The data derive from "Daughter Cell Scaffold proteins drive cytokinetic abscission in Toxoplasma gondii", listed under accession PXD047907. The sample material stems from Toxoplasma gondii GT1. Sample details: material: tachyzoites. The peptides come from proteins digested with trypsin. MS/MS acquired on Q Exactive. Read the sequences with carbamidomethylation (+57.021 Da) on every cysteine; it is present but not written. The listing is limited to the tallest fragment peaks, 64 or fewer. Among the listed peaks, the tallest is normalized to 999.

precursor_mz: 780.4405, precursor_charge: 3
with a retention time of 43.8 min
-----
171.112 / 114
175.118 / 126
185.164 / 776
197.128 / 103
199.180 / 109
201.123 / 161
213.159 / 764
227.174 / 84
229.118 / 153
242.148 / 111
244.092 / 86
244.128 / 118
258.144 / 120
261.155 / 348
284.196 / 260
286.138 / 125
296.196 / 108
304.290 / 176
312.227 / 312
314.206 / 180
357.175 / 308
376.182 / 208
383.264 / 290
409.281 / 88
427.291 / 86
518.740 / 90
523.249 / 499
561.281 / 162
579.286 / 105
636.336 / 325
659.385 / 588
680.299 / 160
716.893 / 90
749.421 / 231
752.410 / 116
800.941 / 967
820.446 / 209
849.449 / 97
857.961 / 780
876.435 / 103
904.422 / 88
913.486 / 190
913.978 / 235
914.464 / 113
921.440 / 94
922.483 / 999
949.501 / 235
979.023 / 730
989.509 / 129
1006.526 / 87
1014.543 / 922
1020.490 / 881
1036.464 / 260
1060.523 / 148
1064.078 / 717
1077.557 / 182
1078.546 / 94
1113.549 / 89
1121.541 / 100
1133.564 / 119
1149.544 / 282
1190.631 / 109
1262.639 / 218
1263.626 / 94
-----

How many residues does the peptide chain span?
The peptide is 22 residues long.

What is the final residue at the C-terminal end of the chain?
Arginine, i.e. R.

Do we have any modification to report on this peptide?
No, nothing to report.

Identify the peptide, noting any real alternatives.
VIVAIENPADVLVISARPYGSR
Certainty: 0.99
Alternative assignments: n/a

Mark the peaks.
922.48 -> y17^2+, 800.94 -> y15^2+, 1014.54 -> y19^2+, 857.96 -> y16^2+, 185.16 -> a2, 213.16 -> b2, 979.02 -> y18^2+, 1064.08 -> y20^2+, 659.39 -> y12^2+, 312.23 -> b3, 357.18 -> internal IEN, 383.26 -> b4, 284.20 -> internal IVA, 913.98 -> y17-17^2+, 913.49 -> y17-18^2+, 561.28 -> y5-18, 201.12 -> internal IS, 989.51 -> y9-17, 175.12 -> y1, 286.14 -> internal ADV, 752.41 -> y14^2+, 171.11 -> internal VA, 579.29 -> y5, 876.44 -> y8-17, 849.45 -> y16-17^2+, 716.89 -> y13^2+, 244.09 -> internal EN